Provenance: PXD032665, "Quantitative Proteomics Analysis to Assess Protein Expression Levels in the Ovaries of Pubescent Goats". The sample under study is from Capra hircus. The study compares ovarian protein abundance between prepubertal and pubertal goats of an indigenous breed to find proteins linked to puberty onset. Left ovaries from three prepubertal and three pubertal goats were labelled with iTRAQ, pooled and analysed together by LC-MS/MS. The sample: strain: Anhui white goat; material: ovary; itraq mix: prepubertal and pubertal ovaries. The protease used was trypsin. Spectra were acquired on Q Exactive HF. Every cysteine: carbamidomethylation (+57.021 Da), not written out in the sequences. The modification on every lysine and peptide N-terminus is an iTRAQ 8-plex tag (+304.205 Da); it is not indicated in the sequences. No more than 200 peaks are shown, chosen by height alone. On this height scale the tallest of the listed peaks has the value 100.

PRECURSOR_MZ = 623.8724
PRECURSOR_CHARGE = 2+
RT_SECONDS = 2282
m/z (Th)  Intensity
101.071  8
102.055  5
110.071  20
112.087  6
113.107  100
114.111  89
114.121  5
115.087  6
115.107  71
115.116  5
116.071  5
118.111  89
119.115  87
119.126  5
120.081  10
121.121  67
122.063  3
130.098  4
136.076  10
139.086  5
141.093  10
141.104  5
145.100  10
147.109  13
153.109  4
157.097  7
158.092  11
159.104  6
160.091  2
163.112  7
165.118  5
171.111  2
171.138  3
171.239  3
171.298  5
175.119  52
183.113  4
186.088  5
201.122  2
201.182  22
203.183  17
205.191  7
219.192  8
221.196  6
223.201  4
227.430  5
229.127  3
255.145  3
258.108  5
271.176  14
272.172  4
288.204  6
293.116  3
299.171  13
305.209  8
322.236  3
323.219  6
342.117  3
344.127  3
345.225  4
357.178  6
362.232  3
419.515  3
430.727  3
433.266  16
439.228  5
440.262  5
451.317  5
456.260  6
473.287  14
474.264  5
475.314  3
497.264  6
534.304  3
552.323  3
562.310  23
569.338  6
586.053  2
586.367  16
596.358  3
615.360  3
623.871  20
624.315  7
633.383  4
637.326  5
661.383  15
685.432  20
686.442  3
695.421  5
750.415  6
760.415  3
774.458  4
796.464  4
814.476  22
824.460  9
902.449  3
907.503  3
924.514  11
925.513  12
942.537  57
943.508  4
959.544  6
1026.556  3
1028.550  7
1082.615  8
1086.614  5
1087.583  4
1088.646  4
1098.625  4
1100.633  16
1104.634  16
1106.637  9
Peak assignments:
  175.119 y1 +R
  288.204 y2 +L
  473.287 y4 +GQ
  586.367 y5 +L
  685.432 y6 +V
  814.476 y7 +E
  433.266 b1 +Q
  562.310 b2 +E
  661.383 b3 +V
  774.458 b4 +L
  959.544 b6 +GQ
  158.092 y1-NH3
  271.176 y2-NH3
  456.260 y4-NH3
  569.338 y5-NH3
  796.464 y7-H2O
  942.537 b6-NH3
  633.383 a3
  615.360 prec-NH3^2+
  623.871 prec^2+
  299.171 internal LGQ
  101.071 imm. Q
  102.055 imm. E
  112.087 imm. R-NH3
  113.107 reporter
  114.111 reporter
  114.121 reporter
  115.107 reporter
  115.116 reporter
  118.111 reporter
  119.115 reporter
  121.121 reporter
  686.442 y6 13C
Peptide matches: {"QEVLGQLR": "high"}
PTMs: only the fixed ones; Formula: C47[13C]7H95N16[15N]O16; Calculated mass: 1245.7348 Da; Precursor error: -3.6 ppm; Backbone bonds with an ion: 6 of 7; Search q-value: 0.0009; Observed mass: 1245.730 Da